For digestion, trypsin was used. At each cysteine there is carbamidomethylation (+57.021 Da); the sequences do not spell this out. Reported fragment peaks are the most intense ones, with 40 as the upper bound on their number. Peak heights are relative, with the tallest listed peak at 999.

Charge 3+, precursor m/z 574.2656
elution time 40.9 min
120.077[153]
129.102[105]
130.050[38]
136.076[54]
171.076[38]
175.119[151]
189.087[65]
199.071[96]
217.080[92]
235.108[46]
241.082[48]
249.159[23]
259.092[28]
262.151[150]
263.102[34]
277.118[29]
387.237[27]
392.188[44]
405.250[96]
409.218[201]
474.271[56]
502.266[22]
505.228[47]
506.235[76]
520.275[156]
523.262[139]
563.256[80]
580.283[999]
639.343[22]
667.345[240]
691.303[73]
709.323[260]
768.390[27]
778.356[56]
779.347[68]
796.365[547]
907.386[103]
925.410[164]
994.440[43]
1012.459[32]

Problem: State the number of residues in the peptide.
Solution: It contains 14 residues.

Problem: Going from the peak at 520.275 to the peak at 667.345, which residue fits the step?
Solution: The gap is 147.070, which matches phenylalanine (F), residue mass 147.068.

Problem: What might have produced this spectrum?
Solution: {"KYLDFEESEGNFSR": 0.99}

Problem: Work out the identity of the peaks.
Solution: 175.119 = y1, 262.151 = y2, 409.218 = y3, 523.262 = y4, 580.283 = y5, 709.323 = y6, 796.365 = y7, 925.410 = y8, 405.250 = b3, 520.275 = b4, 667.345 = b5, 1012.459 = b8, 392.188 = y3-NH3, 506.235 = y4-NH3, 563.256 = y5-NH3, 778.356 = y7-H2O, 907.386 = y8-H2O, 387.237 = b3-H2O, 502.266 = b4-H2O, 994.440 = b8-H2O, 189.087 = int ES-CO, 199.071 = int ES-H2O, 217.080 = int ES, 235.108 = int FS, 241.082 = int EE-H2O, 259.092 = int EE, 263.102 = int DF, 277.118 = int FE, 505.228 = int LDFE, 136.076 = imm. Y

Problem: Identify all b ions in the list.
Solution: b3, b4, b5 and b8.

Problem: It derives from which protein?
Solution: Pre-mRNA-processing factor 39 (SMACR_04574, A0A8S9A5R6), residues 282 to 295.

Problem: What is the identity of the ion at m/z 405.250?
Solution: The peak at m/z 405.250 is b3: the first 3 residues (KYL), charge 1+.